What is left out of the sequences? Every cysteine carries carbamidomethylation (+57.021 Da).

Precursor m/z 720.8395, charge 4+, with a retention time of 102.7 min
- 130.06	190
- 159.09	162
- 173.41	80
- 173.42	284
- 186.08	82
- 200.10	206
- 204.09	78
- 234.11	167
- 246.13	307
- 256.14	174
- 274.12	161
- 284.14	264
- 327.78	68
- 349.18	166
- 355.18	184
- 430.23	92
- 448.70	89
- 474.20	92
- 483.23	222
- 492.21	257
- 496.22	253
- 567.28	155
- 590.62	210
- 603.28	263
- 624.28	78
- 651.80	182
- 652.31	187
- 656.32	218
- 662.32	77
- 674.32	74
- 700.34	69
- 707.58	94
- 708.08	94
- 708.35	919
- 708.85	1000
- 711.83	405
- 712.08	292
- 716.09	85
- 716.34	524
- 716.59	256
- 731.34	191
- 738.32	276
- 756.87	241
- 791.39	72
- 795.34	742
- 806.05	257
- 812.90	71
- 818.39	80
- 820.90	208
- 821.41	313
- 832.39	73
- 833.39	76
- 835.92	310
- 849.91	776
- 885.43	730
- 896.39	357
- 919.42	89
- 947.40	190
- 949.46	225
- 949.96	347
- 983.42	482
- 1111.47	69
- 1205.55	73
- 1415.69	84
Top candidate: CILTWHHQEPLPWAQSTGNQM[+15.9949]SSR
Confidence: very high
Runners-up: none
PTMs: oxidation on M21 | Chemical formula: C124H186N38O38S2 | Precursor mass error: +2.0 ppm | Matched intensity: 75% | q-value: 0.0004 | Protein: Gephyrin (GPHN, Q9NQX3) | Protein positions: 676-699 | Taxon: Homo sapiens
Peak labels: imm. W = 159.09, internal-AQ = 200.10, a2 = 246.13, internal-PW-CO = 256.14, b2 = 274.12, internal-PW = 284.14, y3 = 349.18, internal-PWA = 355.18, y8^2 = 448.70, internal-PWAQ = 483.23, y9^2 = 492.21, y4 = 496.22, b14^3 = 590.62, b9^2 = 603.28, y5 = 624.28, b10^2 = 651.80, b10^2 isotope = 652.31, b5-H2O = 656.32, b16^3 = 662.32, y6-CH4SO = 674.32, b11^2 = 708.35, b11^2 isotope = 708.85, precursor-H2O^4 = 716.34, precursor-H2O^4 isotope = 716.59, y7-CH4SO = 731.34, y6 = 738.32, b12^2 = 756.87, y7 = 795.34, y8-CH4SO = 832.39, y8-CH4SO isotope = 833.39, b13^2 = 849.91, b14^2 = 885.43, y8 = 896.39, y9-CH4SO = 919.42, b15^2 = 949.46, b15^2 isotope = 949.96, y9 = 983.42, y10 = 1111.47, b9 = 1205.55, b11 = 1415.69

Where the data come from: The sample is from Homo sapiens. Method development for quantitative O-glycoproteomics using data-independent acquisition with a spectral library of core1 O-glycopeptides built from cell lines and human serum. Serum digested with trypsin after RapiGest, reduction and alkylation; C18 cleanup; neuraminidase desialylation; Jacalin lectin weak affinity chromatography for T/Tn glycopeptides; high-pH fractionation; Orbitrap Fusion HCD DDA. Sample details: material: cells; extract: tryptic digest, VVA lectin enrichment (Tn glycopeptides). Proteolysis was carried out with trypsin. Which instrument and fragmentation? Orbitrap Fusion and HCD.